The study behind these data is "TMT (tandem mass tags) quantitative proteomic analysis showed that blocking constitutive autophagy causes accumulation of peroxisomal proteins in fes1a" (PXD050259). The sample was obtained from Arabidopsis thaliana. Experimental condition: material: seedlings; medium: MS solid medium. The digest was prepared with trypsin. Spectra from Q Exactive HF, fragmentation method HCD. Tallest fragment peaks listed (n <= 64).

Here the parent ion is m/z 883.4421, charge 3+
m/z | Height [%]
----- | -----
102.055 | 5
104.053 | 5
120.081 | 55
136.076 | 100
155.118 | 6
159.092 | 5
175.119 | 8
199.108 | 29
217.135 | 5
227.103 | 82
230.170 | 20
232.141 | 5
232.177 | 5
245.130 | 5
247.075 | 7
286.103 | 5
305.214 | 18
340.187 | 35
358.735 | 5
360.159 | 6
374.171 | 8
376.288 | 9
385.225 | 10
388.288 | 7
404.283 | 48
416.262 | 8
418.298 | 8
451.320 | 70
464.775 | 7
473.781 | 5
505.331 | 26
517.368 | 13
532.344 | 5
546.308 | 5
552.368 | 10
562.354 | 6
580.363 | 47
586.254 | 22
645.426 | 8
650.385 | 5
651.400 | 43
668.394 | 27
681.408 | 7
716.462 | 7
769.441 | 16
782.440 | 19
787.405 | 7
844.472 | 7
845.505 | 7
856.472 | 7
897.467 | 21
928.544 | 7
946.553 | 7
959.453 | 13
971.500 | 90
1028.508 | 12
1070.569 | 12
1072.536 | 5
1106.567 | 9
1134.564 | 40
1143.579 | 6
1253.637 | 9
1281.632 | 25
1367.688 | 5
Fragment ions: 451.32 (y1); 580.36 (y2); 651.40 (y3); 782.44 (y4); 897.47 (y5); 1028.51 (y6); 1367.69 (y9); 404.28 (b1); 505.33 (b2); 668.39 (b3); 769.44 (b4); 856.47 (b5); 971.50 (b6); 1134.56 (b7); 1281.63 (b8); 562.35 (y2-H2O); 650.39 (b3-H2O); 376.29 (a1); 1106.57 (a7); 1253.64 (a8); 199.11 (int. PE-CO); 217.14 (int. FP-CO); 227.10 (int. PE); 245.13 (int. FP); 247.08 (int. MD); 340.19 (int. PEL); 360.16 (int. LMD); 374.17 (int. FPE); 586.25 (int. PELMD); 102.06 (immonium E); 104.05 (immonium M); 120.08 (immonium F); 136.08 (immonium Y); 305.21 (cleaved tag)
Peptide call: (tmtpro)-VTYTSDYFPELMDMAEK(tmtpro)
Estimated probability: 99%
Other candidates: none found
Modified residues: a TMTpro tag on the N-terminus and a TMTpro tag on K17
Precursor error: -0.1 ppm
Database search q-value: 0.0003